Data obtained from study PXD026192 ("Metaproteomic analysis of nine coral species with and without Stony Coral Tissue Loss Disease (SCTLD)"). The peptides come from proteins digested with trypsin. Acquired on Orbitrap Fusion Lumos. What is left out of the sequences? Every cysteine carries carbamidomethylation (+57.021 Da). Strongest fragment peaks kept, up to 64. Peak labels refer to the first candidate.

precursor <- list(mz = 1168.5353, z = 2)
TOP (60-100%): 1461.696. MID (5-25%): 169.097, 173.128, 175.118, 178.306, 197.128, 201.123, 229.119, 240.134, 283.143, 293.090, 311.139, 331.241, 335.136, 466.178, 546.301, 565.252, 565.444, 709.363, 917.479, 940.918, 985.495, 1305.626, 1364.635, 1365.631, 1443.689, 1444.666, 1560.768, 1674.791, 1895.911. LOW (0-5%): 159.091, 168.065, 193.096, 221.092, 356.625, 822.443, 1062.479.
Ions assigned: {"709.363": "y6", "822.443": "y7", "985.495": "y8", "1364.635": "y11", "1461.696": "y12", "1560.768": "y13", "1674.791": "y14", "311.139": "b2", "1443.689": "y12-H2O", "1444.666": "y12-NH3", "283.143": "a2", "193.096": "GY-CO internal", "197.128": "VP internal", "221.092": "GY internal", "335.136": "GYN internal", "466.178": "MGYN internal", "1365.631": "y11 13C"}
Interpretation: FYMGYNVPSYEYLYNLGDK - probable
Modifications: none
Elemental formula: C111H150N22O32S
Theoretical neutral mass: 2335.0507 Da
Precursor error: +2.3 ppm
Intensity explained: 61%
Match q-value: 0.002
Observed mass: 2335.056 Da